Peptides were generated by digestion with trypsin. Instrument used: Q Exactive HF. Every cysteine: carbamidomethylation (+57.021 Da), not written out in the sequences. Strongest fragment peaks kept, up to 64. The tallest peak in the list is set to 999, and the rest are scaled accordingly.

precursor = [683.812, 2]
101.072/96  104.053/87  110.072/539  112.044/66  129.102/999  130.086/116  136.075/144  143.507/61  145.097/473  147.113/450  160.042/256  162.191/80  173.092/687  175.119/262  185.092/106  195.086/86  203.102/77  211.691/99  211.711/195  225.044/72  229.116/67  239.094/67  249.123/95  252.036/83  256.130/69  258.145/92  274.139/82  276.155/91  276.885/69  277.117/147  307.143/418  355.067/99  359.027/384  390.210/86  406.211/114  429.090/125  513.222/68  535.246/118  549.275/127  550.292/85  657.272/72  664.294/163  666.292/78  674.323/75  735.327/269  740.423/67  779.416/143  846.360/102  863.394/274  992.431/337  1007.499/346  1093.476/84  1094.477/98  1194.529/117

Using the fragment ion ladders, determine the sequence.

The precursor sits at m/z 683.812 with charge 2+, so the neutral mass is 1365.609 Da.

The y-ion series, read from the C-terminus, with a start of 19.018 (water plus a proton):
y1 147.113: +128.095 = K
y2 307.143: +160.030 = C(+57.02)
y3 406.211: +99.068 = V
y4 535.246: +129.035 = E
y5 664.294: +129.048 = E
y6 735.327: +71.033 = A
y7 863.394: +128.067 = Q
y8 992.431: +129.037 = E
y9 1093.476: +101.045 = T
y10 1194.529: +101.053 = T
The last y ion falls 172.09 short of MH+, which corresponds to maybe A + T; order not shown

b ladder from the N-terminus, baseline proton = 1.007:
b2 173.092: +172.085 = maybe A + T; order not shown
b3 274.139: +101.047 = T

Partial sequence: (172.085 Da)TTEQAEEVCK.

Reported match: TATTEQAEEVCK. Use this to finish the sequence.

172.085 = TA (calculated 172.085)
Total: 1365.608 Da calculated, 1365.609 Da from the precursor.

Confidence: near certain
Peak identities:
ion	m/z
imm(Q)	101.07
y1-H2O	129.10
y1-NH3	130.09
a2	145.10
y1	147.11
b2	173.09
int. TT-H2O	185.09
int. TT	203.10
int. EV	229.12
b3-H2O	256.13
b3	274.14
y2	307.14
y3	406.21
y4	535.25
y5	664.29
y6	735.33
y7-NH3	846.36
y7	863.39
y8	992.43
y9	1093.48
y9 iso1	1094.48
y10	1194.53